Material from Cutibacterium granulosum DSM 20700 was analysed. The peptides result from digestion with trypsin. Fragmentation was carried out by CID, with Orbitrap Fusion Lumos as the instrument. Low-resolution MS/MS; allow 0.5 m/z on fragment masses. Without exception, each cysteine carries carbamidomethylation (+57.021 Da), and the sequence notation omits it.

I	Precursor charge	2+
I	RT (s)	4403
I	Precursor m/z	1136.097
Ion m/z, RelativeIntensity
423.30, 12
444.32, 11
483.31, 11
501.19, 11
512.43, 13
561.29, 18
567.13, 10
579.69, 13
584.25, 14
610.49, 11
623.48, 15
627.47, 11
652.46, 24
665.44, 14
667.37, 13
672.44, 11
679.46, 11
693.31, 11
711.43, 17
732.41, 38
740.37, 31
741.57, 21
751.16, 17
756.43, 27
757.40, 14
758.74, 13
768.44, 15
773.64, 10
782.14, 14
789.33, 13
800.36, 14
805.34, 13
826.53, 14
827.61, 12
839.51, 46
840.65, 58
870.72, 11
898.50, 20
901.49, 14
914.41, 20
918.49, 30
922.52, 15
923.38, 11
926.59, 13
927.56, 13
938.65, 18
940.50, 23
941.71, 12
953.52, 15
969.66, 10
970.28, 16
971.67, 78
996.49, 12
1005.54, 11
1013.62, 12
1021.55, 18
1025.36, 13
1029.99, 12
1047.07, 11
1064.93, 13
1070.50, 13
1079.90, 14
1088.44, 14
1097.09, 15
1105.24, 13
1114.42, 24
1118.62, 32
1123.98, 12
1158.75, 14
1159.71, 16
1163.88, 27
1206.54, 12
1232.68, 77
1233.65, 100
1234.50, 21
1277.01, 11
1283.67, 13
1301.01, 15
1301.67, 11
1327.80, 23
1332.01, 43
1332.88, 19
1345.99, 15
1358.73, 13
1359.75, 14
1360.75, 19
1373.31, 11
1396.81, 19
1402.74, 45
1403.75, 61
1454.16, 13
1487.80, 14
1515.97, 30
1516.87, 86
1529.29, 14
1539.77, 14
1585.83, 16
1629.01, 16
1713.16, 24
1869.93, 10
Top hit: LEADTLILAVGQEADTSFLHK, probability 99%
Modifications: none | Theoretical neutral mass: 2270.1794 Da | Explained intensity: 19% | Order taken from the database: L1-L6, G11-E13, A14-D15, T16-K21
Ion assignments: y11 (1232.68), y13 (1402.74), y6 (732.41), y8 (918.49), y14 (1515.97), b7 (756.43), b9 (940.50), a14 (1396.81), b10-H2O (1021.55), y15 (1629.01), b9-H2O (922.52), y8-NH3 (901.49), b7 M+1 (757.40), b15 (1539.77)